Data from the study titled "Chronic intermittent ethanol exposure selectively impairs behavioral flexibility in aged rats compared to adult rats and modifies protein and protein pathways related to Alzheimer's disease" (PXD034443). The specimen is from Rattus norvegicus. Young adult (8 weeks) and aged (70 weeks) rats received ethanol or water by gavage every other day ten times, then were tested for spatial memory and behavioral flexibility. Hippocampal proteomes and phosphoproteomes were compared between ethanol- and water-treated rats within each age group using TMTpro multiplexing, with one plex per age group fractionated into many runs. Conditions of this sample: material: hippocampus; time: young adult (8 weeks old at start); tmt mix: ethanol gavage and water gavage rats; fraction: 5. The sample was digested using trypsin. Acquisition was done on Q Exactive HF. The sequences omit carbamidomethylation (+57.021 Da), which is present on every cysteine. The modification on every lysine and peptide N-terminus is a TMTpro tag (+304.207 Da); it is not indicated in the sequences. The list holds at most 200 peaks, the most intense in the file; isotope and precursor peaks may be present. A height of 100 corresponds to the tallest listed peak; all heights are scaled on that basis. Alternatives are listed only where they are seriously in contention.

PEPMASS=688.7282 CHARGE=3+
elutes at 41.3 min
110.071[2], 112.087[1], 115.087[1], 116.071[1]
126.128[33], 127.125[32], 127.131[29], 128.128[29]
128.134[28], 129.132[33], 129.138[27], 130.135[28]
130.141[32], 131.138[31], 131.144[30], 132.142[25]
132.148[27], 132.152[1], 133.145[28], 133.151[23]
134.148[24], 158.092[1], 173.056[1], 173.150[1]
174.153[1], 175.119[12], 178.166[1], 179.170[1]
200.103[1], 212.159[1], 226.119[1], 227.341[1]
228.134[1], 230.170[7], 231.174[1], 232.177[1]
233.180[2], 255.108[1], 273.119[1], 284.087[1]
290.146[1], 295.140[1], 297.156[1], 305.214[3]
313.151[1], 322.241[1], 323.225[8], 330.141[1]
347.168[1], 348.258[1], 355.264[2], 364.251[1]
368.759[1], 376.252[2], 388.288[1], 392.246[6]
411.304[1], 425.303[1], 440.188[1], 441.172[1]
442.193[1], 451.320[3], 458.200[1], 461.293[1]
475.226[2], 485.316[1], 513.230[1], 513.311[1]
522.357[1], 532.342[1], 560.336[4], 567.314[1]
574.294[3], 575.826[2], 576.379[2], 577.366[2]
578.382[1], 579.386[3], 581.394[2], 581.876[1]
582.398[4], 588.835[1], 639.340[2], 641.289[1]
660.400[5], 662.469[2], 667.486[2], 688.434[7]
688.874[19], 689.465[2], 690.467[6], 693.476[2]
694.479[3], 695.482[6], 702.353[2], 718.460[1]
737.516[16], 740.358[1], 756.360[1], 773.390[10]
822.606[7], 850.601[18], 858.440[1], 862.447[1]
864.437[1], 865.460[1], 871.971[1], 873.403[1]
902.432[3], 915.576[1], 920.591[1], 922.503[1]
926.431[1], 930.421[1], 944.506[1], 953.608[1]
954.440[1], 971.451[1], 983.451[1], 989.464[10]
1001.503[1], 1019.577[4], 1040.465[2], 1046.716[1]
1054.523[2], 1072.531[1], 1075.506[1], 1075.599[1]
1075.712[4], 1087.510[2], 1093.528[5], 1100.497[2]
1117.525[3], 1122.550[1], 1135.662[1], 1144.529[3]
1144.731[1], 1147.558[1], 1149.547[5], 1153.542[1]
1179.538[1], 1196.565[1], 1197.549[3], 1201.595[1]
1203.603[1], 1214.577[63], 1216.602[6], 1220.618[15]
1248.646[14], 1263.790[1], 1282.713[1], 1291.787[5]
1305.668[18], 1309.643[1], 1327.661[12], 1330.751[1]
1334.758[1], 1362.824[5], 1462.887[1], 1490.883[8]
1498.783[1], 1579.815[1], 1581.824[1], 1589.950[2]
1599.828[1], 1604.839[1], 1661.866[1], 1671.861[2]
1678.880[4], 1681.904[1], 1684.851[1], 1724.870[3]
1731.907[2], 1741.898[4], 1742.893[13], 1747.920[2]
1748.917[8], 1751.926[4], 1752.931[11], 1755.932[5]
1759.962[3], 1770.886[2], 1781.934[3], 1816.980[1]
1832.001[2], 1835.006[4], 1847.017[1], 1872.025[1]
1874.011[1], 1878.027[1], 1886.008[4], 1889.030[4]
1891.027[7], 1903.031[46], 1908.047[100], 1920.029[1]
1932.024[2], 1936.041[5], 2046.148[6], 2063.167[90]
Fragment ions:
immonium R-NH3: 112.087
reporter ion: 126.128
reporter ion: 127.125
reporter ion: 127.131
reporter ion: 128.128
reporter ion: 128.134
reporter ion: 129.132
reporter ion: 129.138
reporter ion: 130.135
reporter ion: 130.141
reporter ion: 131.138
reporter ion: 131.144
reporter ion: 132.142
reporter ion: 132.148
reporter ion: 132.152
reporter ion: 133.145
reporter ion: 133.151
reporter ion: 134.148
y1-NH3: 158.092
y1: 175.119
y2-NH3: 273.119
y2: 290.146
int(PQS-H2O): 295.140
tag ion: 305.214
int(PQS): 313.151
y3-NH3: 330.141
y3: 347.168
int(PQSE): 442.193
y4-NH3: 458.200
y4: 475.226
int(PQSEA): 513.230
y5: 574.294
b5 2+: 581.876
int(PQSEAQ): 641.289
y6: 702.353
b1: 737.516
y7-NH3: 756.360
y7: 773.390
a2: 822.606
b2: 850.601
y8: 902.432
y9-H2O: 971.451
y9: 989.464
b4: 1075.712
y10-NH3: 1100.497
y10: 1117.525
b5-H2O: 1144.731
y11-H2O: 1196.565
y11-NH3: 1197.549
y11: 1214.577
a6: 1263.790
b6: 1291.787
y12-H2O: 1309.643
y12: 1327.661
b7: 1362.824
a8: 1462.887
b8: 1490.883
b9: 1589.950
Call: KIPQSEAQVQGDR (confidence 99%)
Mods: only the fixed ones | Elemental formula: C76[13C]14H152N22[15N]4O28 | Calculated mass: 2063.1620 Da | Mass error: +0.4 ppm | Share of listed intensity explained: 54% | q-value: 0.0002 | Source protein: FERM and PDZ domain-containing protein 4 (Frmpd3, A0A8I5ZZJ0) | Residues: 859-871 | Organism: Rattus norvegicus | Residues the ladder does not order: none